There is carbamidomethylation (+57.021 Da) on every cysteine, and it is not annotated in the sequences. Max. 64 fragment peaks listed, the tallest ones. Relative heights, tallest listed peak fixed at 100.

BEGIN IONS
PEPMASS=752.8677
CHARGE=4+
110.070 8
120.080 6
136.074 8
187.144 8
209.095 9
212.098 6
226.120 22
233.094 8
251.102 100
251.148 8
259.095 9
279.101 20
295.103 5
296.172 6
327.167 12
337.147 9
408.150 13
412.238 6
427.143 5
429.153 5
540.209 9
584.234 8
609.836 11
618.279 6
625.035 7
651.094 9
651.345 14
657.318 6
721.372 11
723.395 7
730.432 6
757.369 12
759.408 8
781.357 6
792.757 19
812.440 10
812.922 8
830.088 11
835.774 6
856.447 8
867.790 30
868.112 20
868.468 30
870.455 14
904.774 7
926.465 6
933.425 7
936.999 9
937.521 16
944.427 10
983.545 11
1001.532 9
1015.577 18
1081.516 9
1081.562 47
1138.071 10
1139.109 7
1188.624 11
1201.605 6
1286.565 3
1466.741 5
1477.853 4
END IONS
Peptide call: DYEPQTICEHLQYLFALLQNSNRR 90%
Mass error: -6.4 ppm; Intensity explained: 58%; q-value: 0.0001; Protein: Ubiquitin carboxyl-terminal hydrolase 48 (USP48, Q86UV5); Location: 138-161; Species: Homo sapiens
Peak assignments: [(110.070, "immonium H"), (120.080, "immonium F"), (136.074, "immonium Y"), (226.120, "int PQ"), (251.102, "a2"), (279.101, "b2"), (327.167, "int PQT"), (427.143, "int CEH"), (609.836, "y10++"), (651.094, "y21++++"), (651.345, "y21++++ 13C"), (721.372, "y17+++"), (757.369, "y6-NH3"), (792.757, "y19+++"), (867.790, "y21+++"), (868.468, "y14++"), (870.455, "y7-NH3"), (936.999, "y15++"), (983.545, "y8-NH3"), (1001.532, "y16++"), (1081.562, "y17++"), (1138.071, "y18++"), (1188.624, "y19++")]

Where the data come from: In terms of species, the sample is from Homo sapiens. Recorded for this sample: strain: induced pluripotent stem cell line 606A1, passage 46; material: cell lysate. The proteins were cleaved with trypsin. MS instrument: TripleTOF 5600.